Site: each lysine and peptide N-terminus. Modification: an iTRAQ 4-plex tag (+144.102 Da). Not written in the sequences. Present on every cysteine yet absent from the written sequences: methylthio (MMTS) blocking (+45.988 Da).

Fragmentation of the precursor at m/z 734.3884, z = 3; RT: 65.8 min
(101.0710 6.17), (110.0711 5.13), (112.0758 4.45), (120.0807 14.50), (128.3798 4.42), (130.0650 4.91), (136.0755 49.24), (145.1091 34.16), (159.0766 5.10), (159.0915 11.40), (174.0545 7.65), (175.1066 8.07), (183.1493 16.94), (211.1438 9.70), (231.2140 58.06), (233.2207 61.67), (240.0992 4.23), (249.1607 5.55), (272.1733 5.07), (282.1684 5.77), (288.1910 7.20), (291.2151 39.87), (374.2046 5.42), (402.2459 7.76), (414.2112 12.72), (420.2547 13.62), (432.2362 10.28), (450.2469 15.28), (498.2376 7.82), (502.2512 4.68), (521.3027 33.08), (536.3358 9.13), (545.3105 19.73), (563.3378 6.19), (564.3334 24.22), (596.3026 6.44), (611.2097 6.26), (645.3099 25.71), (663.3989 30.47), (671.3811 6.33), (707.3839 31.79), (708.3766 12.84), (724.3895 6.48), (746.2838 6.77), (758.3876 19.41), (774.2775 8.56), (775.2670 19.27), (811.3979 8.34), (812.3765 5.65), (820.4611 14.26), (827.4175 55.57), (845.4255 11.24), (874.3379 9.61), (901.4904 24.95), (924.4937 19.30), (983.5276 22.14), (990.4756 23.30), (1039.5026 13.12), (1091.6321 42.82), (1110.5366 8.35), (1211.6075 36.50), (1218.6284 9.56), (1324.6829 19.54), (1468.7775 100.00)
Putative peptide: HSEFISYPIYLWTEK
Confidence in the match: firm, 99%
Modifications: only the fixed ones
Mass error: -0.7 ppm
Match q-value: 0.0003
Measured neutral mass: 2200.143 Da
Assigned peaks: 110.0711 [immonium H]; 120.0807 [immonium F]; 136.0755 [immonium Y]; 145.1091 [whole tag]; 159.0915 [immonium W]; 282.1684 [b1]; 291.2151 [y1]; 374.2046 [int. YPI]; 402.2459 [y2-H2O]; 414.2112 [b6-H2O 2+]; 420.2547 [y2]; 498.2376 [b3]; 521.3027 [y3]; 645.3099 [b4]; 707.3839 [y4]; 758.3876 [b5]; 820.4611 [y5]; 827.4175 [b6-H2O]; 845.4255 [b6]; 983.5276 [y6]; 990.4756 [b7-H2O]; 1218.6284 [b9]

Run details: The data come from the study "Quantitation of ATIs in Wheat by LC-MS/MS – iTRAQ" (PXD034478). Species listed for the study: Triticum aestivum and Triticum turgidum subsp. durum. The proteins had been digested by trypsin. Data acquired on Q Exactive HF.